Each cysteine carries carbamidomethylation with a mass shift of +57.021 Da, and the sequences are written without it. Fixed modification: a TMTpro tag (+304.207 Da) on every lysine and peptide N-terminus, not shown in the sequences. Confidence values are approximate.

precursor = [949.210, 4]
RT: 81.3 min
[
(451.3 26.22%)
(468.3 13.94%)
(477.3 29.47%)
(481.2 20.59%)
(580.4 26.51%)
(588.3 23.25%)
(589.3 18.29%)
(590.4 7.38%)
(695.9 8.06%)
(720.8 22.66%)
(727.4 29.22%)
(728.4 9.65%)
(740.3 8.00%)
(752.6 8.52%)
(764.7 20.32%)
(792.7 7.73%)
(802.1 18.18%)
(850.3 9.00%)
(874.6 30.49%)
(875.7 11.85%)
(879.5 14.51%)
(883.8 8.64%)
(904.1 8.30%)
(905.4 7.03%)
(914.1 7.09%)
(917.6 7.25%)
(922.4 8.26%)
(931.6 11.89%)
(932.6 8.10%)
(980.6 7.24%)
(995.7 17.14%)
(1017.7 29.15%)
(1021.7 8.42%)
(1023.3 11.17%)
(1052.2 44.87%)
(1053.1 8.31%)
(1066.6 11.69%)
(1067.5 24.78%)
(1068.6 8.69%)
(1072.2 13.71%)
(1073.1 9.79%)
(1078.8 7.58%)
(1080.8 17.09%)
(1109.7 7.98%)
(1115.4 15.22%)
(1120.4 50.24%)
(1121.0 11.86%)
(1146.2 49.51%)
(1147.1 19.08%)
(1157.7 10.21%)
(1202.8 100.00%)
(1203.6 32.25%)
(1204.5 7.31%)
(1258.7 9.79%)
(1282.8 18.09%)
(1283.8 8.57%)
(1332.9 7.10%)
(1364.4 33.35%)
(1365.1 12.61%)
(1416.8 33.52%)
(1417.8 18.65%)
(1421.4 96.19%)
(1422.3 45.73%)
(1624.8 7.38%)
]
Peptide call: VDILENQTM[Oxidation]DNHMQLGMICYNPEFEK
Certainty: likely
Other candidates: VDILENQTMDNHM[Oxidation]QLGMICYNPEFEK - long shot
Measured neutral mass: 3792.811 Da
Fragment matches (top candidate): y1 = 451.3 | y5(2+) = 477.3 | y2 = 580.4 | y8(2+) = 695.9 | y3 = 727.4 | y3 13C = 728.4 | y9(2+) = 752.6 | b5 = 874.6 | b5 13C = 875.7 | b13-H2O(2+) = 922.4 | b13(2+) = 931.6 | b14(2+) = 995.7 | b15(2+) = 1052.2 | y6 = 1067.5 | y6 13C = 1068.6 | b16(2+) = 1080.8 | b17(2+) = 1146.2 | b18(2+) = 1202.8 | b19(2+) = 1282.8 | b20(2+) = 1364.4 | b21(2+) = 1421.4

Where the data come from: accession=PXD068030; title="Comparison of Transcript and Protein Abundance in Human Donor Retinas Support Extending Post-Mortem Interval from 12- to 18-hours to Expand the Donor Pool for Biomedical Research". Sampled organism(s): Homo sapiens. Recorded for this sample: material: retina (macular punch inferior to fovea); mixed in multiplex: post-mortem interval 12 h and 18 h, 7 donors; fraction: high pH fraction 27% acetonitrile. Proteolysis: trypsin. The instrument was Orbitrap Eclipse, and the fragmentation method was CID. The fragment scans are low resolution (about ±0.5 m/z).